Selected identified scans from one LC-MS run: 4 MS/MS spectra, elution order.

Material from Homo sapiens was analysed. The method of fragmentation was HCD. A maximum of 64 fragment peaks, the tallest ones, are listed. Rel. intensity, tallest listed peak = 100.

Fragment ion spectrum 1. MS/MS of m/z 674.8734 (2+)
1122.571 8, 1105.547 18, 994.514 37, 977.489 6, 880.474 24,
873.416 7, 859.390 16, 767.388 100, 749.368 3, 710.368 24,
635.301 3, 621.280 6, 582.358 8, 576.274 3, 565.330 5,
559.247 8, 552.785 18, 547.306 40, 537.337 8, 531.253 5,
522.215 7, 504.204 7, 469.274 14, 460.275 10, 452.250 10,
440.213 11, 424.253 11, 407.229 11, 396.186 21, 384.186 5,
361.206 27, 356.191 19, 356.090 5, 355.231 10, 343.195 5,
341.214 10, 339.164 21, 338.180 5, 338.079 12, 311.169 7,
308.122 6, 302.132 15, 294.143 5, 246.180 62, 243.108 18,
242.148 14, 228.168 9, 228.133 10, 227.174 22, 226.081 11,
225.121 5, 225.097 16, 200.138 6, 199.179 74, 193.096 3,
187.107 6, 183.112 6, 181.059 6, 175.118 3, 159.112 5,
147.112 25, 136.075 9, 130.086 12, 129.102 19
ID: LLQNLGYSVDVK, probability 99%
Bonds covered: 10 of 11 | Taxon: Homo sapiens | Observed mass: 1347.732 Da
Fragment annotation:
y1	147.11
y2	246.18
y3	361.21
y4	460.28
y5	547.31
y6	710.37
y7	767.39
y8	880.47
y9	994.51
y10	1122.57
b2	227.17
b3	355.23
b4	469.27
b5	582.36
y1-H2O	129.10
y1-NH3	130.09
y2-H2O	228.17
y3-H2O	343.20
y9-NH3	977.49
y10-NH3	1105.55
y10-H2O++	552.79
b4-NH3	452.25
b5-NH3	565.33
a2	199.18
SV-CO internal	159.11
SV internal	187.11
NL-CO internal	200.14
NL internal	228.13
LQ internal	242.15
QN internal	243.11
SVD internal	302.13
GYS internal	308.12
LQN internal	356.19
immonium Y	136.08

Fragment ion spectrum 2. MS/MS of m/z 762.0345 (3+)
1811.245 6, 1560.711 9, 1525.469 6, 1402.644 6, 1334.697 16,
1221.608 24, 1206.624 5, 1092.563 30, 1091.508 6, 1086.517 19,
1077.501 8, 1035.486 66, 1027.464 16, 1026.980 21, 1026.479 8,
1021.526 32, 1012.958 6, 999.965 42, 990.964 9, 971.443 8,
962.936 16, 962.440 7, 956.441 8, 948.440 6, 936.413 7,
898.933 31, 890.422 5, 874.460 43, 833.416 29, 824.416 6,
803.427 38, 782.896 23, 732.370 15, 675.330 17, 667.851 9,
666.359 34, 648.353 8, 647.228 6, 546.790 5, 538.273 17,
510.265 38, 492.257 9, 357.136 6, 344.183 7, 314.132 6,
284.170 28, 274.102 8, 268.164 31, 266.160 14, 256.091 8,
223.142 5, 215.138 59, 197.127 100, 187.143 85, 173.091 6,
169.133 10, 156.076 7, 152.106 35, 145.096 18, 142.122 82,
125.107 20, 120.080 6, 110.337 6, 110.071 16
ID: LTASDMTTELEAFAHRPEHK, probability 99%
Bonds covered: 16 of 19 | Taxon: Homo sapiens | Observed mass: 2283.082 Da
Fragment annotation:
y2	284.17
y4	510.27
y5	666.36
y6	803.43
y7	874.46
y8	1021.53
y9	1092.56
y9++	546.79
y10	1221.61
y11	1334.70
y11++	667.85
y12++	732.37
y13++	782.90
y14++	833.42
y15++	898.93
y16++	956.44
y17++	999.97
y18++	1035.49
b2	215.14
y2-H2O	266.16
y4-H2O	492.26
y5-H2O	648.35
y9-NH3++	538.27
y14-H2O++	824.42
y15-NH3++	890.42
y17-H2O++	990.96
y18-H2O++	1026.48
y18-NH3++	1026.98
y19-NH3++	1077.50
b2-H2O	197.13
b3-H2O	268.16
a2	187.14
TA-CO internal	145.10
TA internal	173.09
ASD-H2O internal	256.09
ASD internal	274.10
TEL internal	344.18
immonium H	110.07
immonium F	120.08

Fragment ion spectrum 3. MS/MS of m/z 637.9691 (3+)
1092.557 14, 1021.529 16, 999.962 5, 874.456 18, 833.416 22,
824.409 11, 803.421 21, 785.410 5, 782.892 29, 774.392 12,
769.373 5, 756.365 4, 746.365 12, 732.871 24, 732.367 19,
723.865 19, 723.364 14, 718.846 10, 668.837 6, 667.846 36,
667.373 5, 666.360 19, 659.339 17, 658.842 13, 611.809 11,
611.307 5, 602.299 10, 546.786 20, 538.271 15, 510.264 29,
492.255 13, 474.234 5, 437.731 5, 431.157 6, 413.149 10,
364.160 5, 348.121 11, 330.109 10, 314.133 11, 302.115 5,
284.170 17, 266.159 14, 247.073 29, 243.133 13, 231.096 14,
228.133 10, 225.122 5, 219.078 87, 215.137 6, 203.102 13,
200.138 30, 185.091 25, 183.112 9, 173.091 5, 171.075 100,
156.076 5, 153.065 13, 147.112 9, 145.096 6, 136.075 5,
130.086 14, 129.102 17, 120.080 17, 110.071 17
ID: DMTTELEAFAHRPEHK, probability 99%
Bonds covered: 13 of 15 | Taxon: Homo sapiens | Observed mass: 1910.885 Da
Fragment annotation:
y1	147.11
y2	284.17
y4	510.26
y5	666.36
y6	803.42
y7	874.46
y7++	437.73
y8	1021.53
y9	1092.56
y9++	546.79
y10++	611.31
y11++	667.85
y12++	732.37
y13++	782.89
y14++	833.42
b2	247.07
b3	348.12
y1-H2O	129.10
y1-NH3	130.09
y2-H2O	266.16
y4-H2O	492.26
y6-H2O	785.41
y9-NH3++	538.27
y10-H2O++	602.30
y11-H2O++	658.84
y11-NH3++	659.34
y12-H2O++	723.36
y14-H2O++	824.41
b3-H2O	330.11
b4-H2O	431.16
a2	219.08
TT-H2O internal	185.09
TT internal	203.10
EL-CO internal	215.14
EL-H2O internal	225.12
TE internal	231.10
EL internal	243.13
PEH internal	364.16
immonium H	110.07
immonium F	120.08
y12-H2O++ isotope	723.87
y12++ isotope	732.87

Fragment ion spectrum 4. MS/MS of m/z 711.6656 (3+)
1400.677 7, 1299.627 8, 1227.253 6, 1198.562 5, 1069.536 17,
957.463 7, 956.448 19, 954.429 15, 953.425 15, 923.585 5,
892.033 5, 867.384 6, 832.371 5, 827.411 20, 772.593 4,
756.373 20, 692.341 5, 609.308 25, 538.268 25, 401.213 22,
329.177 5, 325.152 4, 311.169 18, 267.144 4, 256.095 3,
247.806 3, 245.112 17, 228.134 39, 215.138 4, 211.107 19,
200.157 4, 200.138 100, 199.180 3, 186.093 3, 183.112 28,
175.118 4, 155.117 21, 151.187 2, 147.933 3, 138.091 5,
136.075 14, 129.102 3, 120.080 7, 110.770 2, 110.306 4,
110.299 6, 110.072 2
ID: NLTASDMTTELEAFAHRPE, probability 99%
Bonds covered: 14 of 18 | Taxon: Homo sapiens | Observed mass: 2131.975 Da
Fragment annotation:
y2	245.11
y3	401.21
y4	538.27
y5	609.31
y6	756.37
y7	827.41
y8	956.45
y9	1069.54
y10	1198.56
y11	1299.63
y12	1400.68
y15++	867.38
y17++	953.43
b2	228.13
b3	329.18
y12-NH3++	692.34
b2-NH3	211.11
b3-H2O	311.17
a2	200.14
LT internal	215.14
immonium H	110.07
immonium F	120.08